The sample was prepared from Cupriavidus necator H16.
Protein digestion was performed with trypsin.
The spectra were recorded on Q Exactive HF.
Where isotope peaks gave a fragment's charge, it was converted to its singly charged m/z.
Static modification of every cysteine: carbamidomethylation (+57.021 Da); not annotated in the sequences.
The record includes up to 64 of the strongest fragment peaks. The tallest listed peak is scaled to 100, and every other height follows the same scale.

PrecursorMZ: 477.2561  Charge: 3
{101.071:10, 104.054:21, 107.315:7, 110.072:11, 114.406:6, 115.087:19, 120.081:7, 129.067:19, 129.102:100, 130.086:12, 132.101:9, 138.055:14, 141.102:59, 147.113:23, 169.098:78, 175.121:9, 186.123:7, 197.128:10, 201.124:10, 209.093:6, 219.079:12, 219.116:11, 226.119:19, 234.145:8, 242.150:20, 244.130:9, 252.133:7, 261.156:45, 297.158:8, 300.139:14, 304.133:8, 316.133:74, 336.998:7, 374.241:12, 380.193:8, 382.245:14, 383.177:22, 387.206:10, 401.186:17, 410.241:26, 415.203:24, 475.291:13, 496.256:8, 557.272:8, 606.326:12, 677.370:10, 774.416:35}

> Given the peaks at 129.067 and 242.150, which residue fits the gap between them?
The gap is 113.083, which matches leucine or isoleucine (L/I), residue mass 113.084.

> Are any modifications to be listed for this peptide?
Yes, it has oxidation on M6.

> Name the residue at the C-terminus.
Lysine, written K.

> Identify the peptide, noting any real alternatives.
AGLPAM(+15.99)VPAMTINK
Reliability: 99%

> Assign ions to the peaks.
147.113 = y1, 261.156 = y2, 374.241 = y3, 475.291 = y4, 606.326 = y5, 677.370 = y6, 774.416 = y7, 129.067 = b2, 242.150 = b3, 410.241 = b5, 557.272 = b6, 129.102 = y1-H2O, 130.086 = y1-NH3, 244.130 = y2-NH3, 101.071 = a2, 382.245 = a5, 300.139 = internal PAM, 304.133 = internal AMT, 316.133 = internal PAM(+15.99), 401.186 = internal PAMT, 415.203 = internal PAM(+15.99)V, 104.054 = M immonium